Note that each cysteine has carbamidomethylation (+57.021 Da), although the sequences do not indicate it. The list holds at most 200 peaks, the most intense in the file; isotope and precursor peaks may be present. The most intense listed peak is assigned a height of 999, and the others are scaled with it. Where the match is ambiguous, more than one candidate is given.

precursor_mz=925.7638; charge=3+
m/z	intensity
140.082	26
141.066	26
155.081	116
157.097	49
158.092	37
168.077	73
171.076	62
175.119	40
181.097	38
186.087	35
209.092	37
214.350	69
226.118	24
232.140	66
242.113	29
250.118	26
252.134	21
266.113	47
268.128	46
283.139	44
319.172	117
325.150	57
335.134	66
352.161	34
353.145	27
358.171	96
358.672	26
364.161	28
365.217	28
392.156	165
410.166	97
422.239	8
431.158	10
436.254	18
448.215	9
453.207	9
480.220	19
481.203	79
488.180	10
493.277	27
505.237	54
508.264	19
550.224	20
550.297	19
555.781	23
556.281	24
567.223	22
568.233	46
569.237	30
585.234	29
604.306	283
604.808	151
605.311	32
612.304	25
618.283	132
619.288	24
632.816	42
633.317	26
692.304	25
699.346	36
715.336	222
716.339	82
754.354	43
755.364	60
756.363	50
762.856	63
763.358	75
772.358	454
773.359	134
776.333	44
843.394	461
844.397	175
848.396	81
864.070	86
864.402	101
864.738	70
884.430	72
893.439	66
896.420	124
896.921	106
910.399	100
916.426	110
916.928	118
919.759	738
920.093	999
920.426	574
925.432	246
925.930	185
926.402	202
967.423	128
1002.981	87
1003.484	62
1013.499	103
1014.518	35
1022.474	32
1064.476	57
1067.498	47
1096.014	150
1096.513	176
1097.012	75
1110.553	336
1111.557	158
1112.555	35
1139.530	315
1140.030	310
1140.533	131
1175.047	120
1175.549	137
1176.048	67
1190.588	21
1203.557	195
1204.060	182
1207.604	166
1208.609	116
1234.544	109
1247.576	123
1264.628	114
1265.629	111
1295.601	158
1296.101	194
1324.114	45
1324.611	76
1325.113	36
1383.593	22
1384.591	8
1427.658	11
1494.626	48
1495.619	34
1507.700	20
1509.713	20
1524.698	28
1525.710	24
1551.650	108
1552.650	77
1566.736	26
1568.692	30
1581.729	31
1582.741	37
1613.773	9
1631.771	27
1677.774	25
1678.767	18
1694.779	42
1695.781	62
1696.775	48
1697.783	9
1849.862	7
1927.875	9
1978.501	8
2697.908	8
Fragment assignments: 175.119 -> y1 +R, 232.140 -> y2 +G, 319.172 -> y3 +S, 448.215 -> y4 +E, 505.237 -> y5 +G, 618.283 -> y6 +P[Oxidation], 715.336 -> y7 +P, 358.171 -> y7^2, 772.358 -> y8 +G, 843.394 -> y9 +A, 1013.499 -> y11 +GL, 1110.553 -> y12 +P, 555.781 -> y12^2, 1207.604 -> y13 +P, 604.306 -> y13^2, 1264.628 -> y14 +G, 632.816 -> y14^2, 1524.698 -> y16 +P[Oxidation]M[Oxidation], 762.856 -> y16^2, 1581.729 -> y17 +G, 1694.779 -> y18 +P[Oxidation], 896.420 -> y19^2 +P, 1002.981 -> y21^2 +RG, 1067.498 -> y22^2 +E, 1096.014 -> y23^2 +G, 1139.530 -> y24^2 +S, 1175.047 -> y25^2 +A, 1203.557 -> y26^2 +G, 1295.601 -> y28^2 +PS, 864.070 -> y28^3, 1324.114 -> y29^2 +G, 186.087 -> b2 +QG, 283.139 -> b3 +P, 910.399 -> b20^2, 754.354 -> y8-18, 1190.588 -> y13-17, 168.077 -> b2-18, 266.113 -> b3-17, 352.161 -> b4-18, 353.145 -> b4-17, 410.166 -> b5-17, 480.220 -> b6-18, 481.203 -> b6-17, 568.233 -> b7-17, 967.423 -> b11-17, 1064.476 -> b12-17, 1234.544 -> b14-17, 1494.626 -> b16-17, 1551.650 -> b17-17, 776.333 -> b17-17^2, 158.092 -> a2, 919.759 -> prec-18^3, 155.081 -> internal GP, 171.076 -> internal P[Oxidation]G, 226.118 -> internal AGP, 242.113 -> internal GPS, 252.134 -> internal GPP, 268.128 -> internal GPP[Oxidation], 325.150 -> internal GPP[Oxidation]G, 365.217 -> internal PPGL, 431.158 -> internal P[Oxidation]GP[Oxidation]M[Oxidation], 436.254 -> internal PPGLA, 488.180 -> internal P[Oxidation]GP[Oxidation]M[Oxidation]G, 493.277 -> internal PPGLAG, 569.237 -> internal P[Oxidation]M[Oxidation]GPPG, 585.234 -> internal PP[Oxidation]GP[Oxidation]M[Oxidation]G, 358.672 -> y7^2 isotope, 556.281 -> y12^2 isotope, 604.808 -> y13^2 isotope, 605.311 -> y13^2 2nd isotope, 619.288 -> y6 isotope, 633.317 -> y14^2 isotope, 716.339 -> y7 isotope, 763.358 -> y16^2 isotope, 773.359 -> y8 isotope, 844.397 -> y9 isotope, 864.402 -> y28^3 isotope, 864.738 -> y28^3 2nd isotope, 896.921 -> y19^2 isotope, 920.093 -> prec-18^3 isotope, 920.426 -> prec-18^3 2nd isotope, 1003.484 -> y21^2 isotope, 1096.513 -> y23^2 isotope, 1097.012 -> y23^2 2nd isotope, 1111.557 -> y12 isotope, 1112.555 -> y12 2nd isotope, 1140.030 -> y24^2 isotope, 1140.533 -> y24^2 2nd isotope, 1175.549 -> y25^2 isotope, 1176.048 -> y25^2 2nd isotope, 1204.060 -> y26^2 isotope, 1208.609 -> y13 isotope, 1265.629 -> y14 isotope, 1296.101 -> y28^2 isotope, 1324.611 -> y29^2 isotope, 1325.113 -> y29^2 2nd isotope, 1495.619 -> b16-17 isotope, 1525.710 -> y16 isotope, 1552.650 -> b17-17 isotope, 1582.741 -> y17 isotope, 1695.781 -> y18 isotope, 1696.775 -> y18 2nd isotope, 1697.783 -> y18 3rd isotope
Call: QGPSGASGERGPP[Oxidation]GP[Oxidation]M[Oxidation]GPPGLAGPP[Oxidation]GESGR
Probability: 90%
PTMs: oxidation on P13, oxidation on P15, oxidation on M16 and oxidation on P25; Elemental formula: C113H179N37O43S; Theoretical neutral mass: 2774.2678 Da; Mass error: +0.6 ppm; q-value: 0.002; Protein: Collagen alpha-1(I) chain (COL1A1, P02452); Position in protein: 985-1014; Protein's organism: Homo sapiens

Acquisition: The specimen is from Homo sapiens. Ancient dental calculus from individuals at archaeological sites in the Eastern Eurasian steppe was analysed by shotgun proteomics to detect dietary milk proteins. The aim was to date the onset of ruminant and horse dairying across about 5000 years. Proteolysis: trypsin. Instrument: Q Exactive.